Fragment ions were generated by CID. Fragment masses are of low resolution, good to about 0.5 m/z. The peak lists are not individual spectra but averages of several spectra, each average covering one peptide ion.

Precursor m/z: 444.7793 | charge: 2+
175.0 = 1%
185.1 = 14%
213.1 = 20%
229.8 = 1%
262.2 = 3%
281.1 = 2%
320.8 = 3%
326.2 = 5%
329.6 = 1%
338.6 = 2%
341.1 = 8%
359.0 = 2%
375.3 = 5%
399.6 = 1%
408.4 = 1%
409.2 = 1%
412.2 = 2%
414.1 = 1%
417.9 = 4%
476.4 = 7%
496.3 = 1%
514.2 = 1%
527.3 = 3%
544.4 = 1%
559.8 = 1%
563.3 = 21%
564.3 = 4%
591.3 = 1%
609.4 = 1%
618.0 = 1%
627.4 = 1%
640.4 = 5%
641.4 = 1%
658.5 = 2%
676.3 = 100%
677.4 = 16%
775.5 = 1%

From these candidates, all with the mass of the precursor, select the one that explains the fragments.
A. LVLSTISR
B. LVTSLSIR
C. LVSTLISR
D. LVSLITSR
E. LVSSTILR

The answer is A.

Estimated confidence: firm
Ions assigned: 185.1 is a2 | 213.1 is b2 | 262.2 is y2 | 326.2 is b3 | 338.6 is y6 2+ | 375.3 is y3 | 476.4 is y4 | 563.3 is y5 | 564.3 is y5 M+1 | 658.5 is y6-H2O | 676.3 is y6 | 677.4 is y6 M+1